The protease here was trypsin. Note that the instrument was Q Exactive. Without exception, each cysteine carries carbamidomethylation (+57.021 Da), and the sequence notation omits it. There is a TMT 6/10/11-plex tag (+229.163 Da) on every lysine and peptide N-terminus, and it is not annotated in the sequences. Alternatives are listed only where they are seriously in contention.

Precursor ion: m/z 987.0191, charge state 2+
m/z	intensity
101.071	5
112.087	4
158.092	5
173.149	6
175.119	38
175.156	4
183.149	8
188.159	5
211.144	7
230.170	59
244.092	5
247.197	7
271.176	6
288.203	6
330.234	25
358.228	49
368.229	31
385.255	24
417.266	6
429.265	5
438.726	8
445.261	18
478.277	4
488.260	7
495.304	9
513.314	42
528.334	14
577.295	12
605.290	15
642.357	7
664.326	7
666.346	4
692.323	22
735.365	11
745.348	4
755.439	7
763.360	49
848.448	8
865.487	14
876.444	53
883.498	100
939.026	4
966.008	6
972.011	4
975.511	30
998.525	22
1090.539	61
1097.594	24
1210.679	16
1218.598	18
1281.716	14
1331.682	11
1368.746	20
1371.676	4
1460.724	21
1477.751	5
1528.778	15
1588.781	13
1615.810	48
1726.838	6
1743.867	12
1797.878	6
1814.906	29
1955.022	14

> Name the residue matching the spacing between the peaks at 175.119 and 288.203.
The gap comes to 113.084. The residue that fits is leucine or isoleucine (L/I), residue mass 113.084.

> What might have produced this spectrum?
QSCSAIVDQLEQPIR (prob. 0.99)

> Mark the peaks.
883.50 y7, 1090.54 b8, 230.17 whole tag, 876.44 b6, 358.23 b1, 763.36 b5, 1615.81 y14, 513.31 y4, 175.12 y1, 368.23 y3-NH3, 975.51 b7, 330.23 a1, 1097.59 y9, 385.26 y3, 692.32 b4, 998.53 y8, 1460.72 b11, 1368.75 y12, 445.26 b2, 1218.60 b9, 1210.68 y10, 605.29 b3, 1528.78 y13, 1281.72 y11, 865.49 y7-H2O, 1588.78 b12, 577.30 a3, 1331.68 b10, 735.37 a5, 495.30 y4-H2O, 183.15 internal PI-CO, 848.45 a6, 211.14 internal PI, 664.33 a4, 755.44 y6, 642.36 y5, 271.18 y2-NH3, 288.20 y2, 417.27 a2, 244.09 internal DQ, 101.07 immonium Q, 158.09 y1-NH3, 745.35 b5-H2O, 112.09 immonium R-NH3

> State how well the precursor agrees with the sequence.
The calculated value is m/z 987.0198, and the resulting error is -0.7 ppm.

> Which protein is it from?
succinate dehydrogenase (frdB, A0A166EPC4), residues 98 to 112; the same sequence is also encoded elsewhere (other genes: 2).

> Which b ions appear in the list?
b1, b2, b3, b4, b5, b6, b7, b8, b9, b10, b11 and b12.

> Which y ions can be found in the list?
y1, y2, y3, y4, y5, y6, y7, y8, y9, y10, y11, y12, y13 and y14.